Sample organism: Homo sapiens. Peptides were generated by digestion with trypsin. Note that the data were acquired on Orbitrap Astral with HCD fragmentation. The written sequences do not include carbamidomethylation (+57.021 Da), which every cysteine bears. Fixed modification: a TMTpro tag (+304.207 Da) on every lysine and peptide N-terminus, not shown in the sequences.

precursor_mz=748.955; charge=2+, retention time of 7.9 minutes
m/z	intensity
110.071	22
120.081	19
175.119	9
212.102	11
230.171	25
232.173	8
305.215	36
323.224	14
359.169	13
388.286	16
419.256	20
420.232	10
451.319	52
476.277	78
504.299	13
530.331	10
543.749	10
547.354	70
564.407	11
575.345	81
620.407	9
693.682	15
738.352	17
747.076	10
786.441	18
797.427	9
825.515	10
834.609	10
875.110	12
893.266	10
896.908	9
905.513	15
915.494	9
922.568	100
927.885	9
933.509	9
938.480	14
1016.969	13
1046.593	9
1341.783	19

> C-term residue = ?
K (lysine).

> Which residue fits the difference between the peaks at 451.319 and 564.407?
Gap of 113.088 observed, consistent with residue mass 113.084 for leucine or isoleucine (L/I).

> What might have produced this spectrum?
  NGVPNFLK | confident

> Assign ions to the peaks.
120.081: imm F, 212.102: internal-PN, 305.215: intact tag, 359.169: internal-PNF, 419.256: b1, 451.319: y1, 476.277: b2, 547.354: a3, 564.407: y2, 575.345: b3, 786.441: b5, 825.515: y4, 905.513: a6, 915.494: b6-H2O, 922.568: y5, 933.509: b6, 1046.593: b7